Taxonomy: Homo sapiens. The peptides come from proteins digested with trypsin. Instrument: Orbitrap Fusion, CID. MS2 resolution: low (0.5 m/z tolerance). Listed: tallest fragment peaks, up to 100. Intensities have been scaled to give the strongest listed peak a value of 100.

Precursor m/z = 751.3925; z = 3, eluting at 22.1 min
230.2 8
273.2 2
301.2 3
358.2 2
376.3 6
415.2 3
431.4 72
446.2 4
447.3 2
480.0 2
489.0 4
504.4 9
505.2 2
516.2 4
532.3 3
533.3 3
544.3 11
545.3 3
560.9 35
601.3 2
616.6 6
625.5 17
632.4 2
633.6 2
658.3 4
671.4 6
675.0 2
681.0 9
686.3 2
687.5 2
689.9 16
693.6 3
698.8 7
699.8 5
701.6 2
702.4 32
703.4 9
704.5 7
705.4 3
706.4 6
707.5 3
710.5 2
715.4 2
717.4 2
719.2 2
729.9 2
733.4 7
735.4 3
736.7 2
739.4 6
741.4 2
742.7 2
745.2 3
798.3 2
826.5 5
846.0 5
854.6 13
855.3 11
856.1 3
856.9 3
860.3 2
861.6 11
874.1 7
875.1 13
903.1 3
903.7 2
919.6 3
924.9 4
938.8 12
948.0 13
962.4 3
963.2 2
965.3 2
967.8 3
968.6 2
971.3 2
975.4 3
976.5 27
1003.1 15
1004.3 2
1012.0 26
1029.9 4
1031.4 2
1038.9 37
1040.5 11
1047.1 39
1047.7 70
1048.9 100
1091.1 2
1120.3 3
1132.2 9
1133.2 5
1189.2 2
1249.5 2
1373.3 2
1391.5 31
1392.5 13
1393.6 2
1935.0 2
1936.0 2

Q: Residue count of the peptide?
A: The peptide has 17 residues.

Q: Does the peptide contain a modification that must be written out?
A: Yes. On the peptide: a TMT 6/10/11-plex tag on the N-terminus, a TMT 6/10/11-plex tag on K14 and a TMT 6/10/11-plex tag on K17.

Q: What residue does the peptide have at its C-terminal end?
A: K = lysine.

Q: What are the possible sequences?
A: [+229.1629]-AGGEGGSEEEGSDK[+229.1629]GAK[+229.1629] [99%]

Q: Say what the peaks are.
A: {"b(1)": 301.2, "y(1)": 376.3, "b(3)": 415.2, "y(4)++": 431.4, "y(5)++": 489.0, "y(3)": 504.4, "y(3) 13C": 505.2, "a(4)": 516.2, "b(4)": 544.3, "b(4) 13C": 545.3, "y(7)++": 560.9, "y(8)++": 625.5, "b(6)": 658.3, "y(9)-H2O++": 681.0, "y(9)++": 689.9, "y(12)++": 826.5, "y(13)-H2O++": 846.0, "y(13)++": 854.6, "y(4)": 861.6, "b(14)++": 875.1, "y(14)++": 919.6, "b(16)++": 938.8, "y(15)++": 948.0, "y(5) or y(16)++": 976.5, "b(9)": 1003.1, "b(9) 13C": 1004.3, "b(10)": 1132.2, "b(10) 13C": 1133.2, "b(13)": 1391.5, "b(13) 13C": 1392.5}

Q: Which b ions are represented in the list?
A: b1, b3, b4, b6, b9, b10, b13, b14 and b16.

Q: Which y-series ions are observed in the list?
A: y1, y3, y4, y5, y7, y8, y9, y12, y13, y14 and y15.

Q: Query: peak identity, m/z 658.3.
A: You are looking at b(6) at m/z 658.3, which corresponds to the first 6 residues (AGGEGG), charge 1+.